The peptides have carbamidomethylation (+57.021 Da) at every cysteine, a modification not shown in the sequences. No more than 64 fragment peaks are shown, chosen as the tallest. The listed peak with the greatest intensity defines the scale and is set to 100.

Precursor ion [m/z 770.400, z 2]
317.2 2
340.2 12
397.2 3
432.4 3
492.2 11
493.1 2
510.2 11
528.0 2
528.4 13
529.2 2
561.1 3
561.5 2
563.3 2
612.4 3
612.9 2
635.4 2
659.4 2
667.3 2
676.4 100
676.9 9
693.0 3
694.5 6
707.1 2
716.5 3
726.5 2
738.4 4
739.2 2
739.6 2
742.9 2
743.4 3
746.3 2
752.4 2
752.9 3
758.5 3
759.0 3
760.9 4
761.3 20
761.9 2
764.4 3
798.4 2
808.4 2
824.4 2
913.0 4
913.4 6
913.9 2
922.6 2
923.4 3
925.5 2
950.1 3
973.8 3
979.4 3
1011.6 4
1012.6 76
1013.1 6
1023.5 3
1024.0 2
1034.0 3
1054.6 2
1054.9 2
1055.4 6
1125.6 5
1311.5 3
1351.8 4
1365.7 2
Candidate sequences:
  STPELPLQLEDAAR [0.99]
Chemical formula: C66H110N18O24
Theoretical neutral mass: 1538.7940 Da
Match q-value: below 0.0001
From protein: aspartate--tRNA ligase (AB1Y20_009852, A0AB34K1K9)
Species: Prymnesium parvum
Order not shown by the fragments: S1-T2, P3-E4, P6-L7, Q8-E10
Peak labels:
317.2 2 y3
340.2 12 ?
397.2 3 b4-H2O
432.4 3 y4
492.2 11 ?
493.1 2 ?
510.2 11 b5-H2O
528.0 2 ?
528.4 13 b5
529.2 2 b5 M+1
561.1 3 ?
561.5 2 ?
563.3 2 ?
612.4 3 ?
612.9 2 ?
635.4 2 ?
659.4 2 ?
667.3 2 ?
676.4 100 y12++
676.9 9 ?
693.0 3 ?
694.5 6 ?
707.1 2 ?
716.5 3 ?
726.5 2 ?
738.4 4 b7
739.2 2 b7 M+1
739.6 2 ?
742.9 2 ?
743.4 3 ?
746.3 2 ?
752.4 2 ?
752.9 3 ?
758.5 3 ?
759.0 3 ?
760.9 4 ?
761.3 20 prec-H2O++
761.9 2 ?
764.4 3 ?
798.4 2 ?
808.4 2 ?
824.4 2 ?
913.0 4 ?
913.4 6 ?
913.9 2 ?
922.6 2 ?
923.4 3 ?
925.5 2 ?
950.1 3 ?
973.8 3 ?
979.4 3 ?
1011.6 4 ?
1012.6 76 y9
1013.1 6 ?
1023.5 3 ?
1024.0 2 ?
1034.0 3 ?
1054.6 2 ?
1054.9 2 ?
1055.4 6 ?
1125.6 5 y10
1311.5 3 ?
1351.8 4 y12
1365.7 2 b13

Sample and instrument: Species sampled: Prymnesium parvum. Recorded for this sample: strain: 12B1; material: lyophilized cell pellet; extract: tryptic peptides (urea/SDS lysate). Digested with trypsin. Run on Orbitrap Fusion, fragmented with CID. MS2 resolution: low (0.5 m/z tolerance).